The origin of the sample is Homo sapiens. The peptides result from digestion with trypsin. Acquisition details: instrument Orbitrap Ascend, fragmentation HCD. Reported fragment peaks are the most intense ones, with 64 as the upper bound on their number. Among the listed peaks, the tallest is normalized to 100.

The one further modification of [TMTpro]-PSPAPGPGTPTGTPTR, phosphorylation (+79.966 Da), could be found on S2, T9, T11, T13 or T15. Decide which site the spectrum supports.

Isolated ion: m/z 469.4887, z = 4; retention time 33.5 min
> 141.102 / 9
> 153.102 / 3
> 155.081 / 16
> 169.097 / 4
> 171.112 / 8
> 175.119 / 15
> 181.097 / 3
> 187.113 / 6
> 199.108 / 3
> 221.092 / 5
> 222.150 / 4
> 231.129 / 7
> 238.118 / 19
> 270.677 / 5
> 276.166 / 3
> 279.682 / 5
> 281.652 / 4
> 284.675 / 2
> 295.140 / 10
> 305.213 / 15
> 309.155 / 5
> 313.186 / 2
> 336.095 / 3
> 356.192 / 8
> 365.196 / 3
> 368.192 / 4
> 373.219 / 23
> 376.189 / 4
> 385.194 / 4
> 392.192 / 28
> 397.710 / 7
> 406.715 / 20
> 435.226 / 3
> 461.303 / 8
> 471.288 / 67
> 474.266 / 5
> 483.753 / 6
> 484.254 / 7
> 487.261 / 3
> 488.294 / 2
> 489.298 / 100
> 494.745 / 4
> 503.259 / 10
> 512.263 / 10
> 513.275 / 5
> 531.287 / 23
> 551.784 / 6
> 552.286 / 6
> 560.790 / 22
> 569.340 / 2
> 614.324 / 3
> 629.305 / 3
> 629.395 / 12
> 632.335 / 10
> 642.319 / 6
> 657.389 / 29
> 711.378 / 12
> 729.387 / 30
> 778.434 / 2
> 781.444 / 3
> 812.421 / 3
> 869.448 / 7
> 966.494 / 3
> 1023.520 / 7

y7++ at 365.196, y6+ at 632.335 and y7+ at 729.387 will fit T9 but will not fit T11. Checked against y5+ at 531.287, y6+ at 632.335 and y7+ at 729.387: T9 fits, no fit for T13. The observation of y3+ at 373.219, y5+ at 531.287 and y7+ at 729.387 is consistent with T9 and inconsistent with T15. [TMTpro]-PSPAPGPGT[Phospho]PTGTPTR, modified at T9.

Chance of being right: 0.99
Explained peaks:
mz,ion
489.298,b2+
471.288,b2-H2O+
729.387,y7+
657.389,b4+
373.219,y3+
531.287,y5+
560.790,y12-H3PO4++
406.715,y8-H3PO4++
155.081,internal PG
305.213,tag ion
175.119,y1+
711.378,y7-H2O+
629.395,a4+
512.263,y11-H3PO4++
632.335,y6+
141.102,internal PA-CO
356.192,y3-NH3+
171.112,internal PT-CO
461.303,a2+
484.254,y10-H3PO4++ isotope
869.448,y9-H3PO4+
1023.520,y11-H3PO4+
187.113,y3++
483.753,y10-H3PO4++
513.275,y5-H2O+
309.155,internal PGPG
474.266,y4+
169.097,internal PA
336.095,internal PGT[Phospho]
614.324,y6-H2O+
966.494,y10-H3PO4+
435.226,y9-H3PO4++
276.166,y2+
365.196,y7++
812.421,y8-H3PO4+
181.097,internal PT-H2O
199.108,internal PT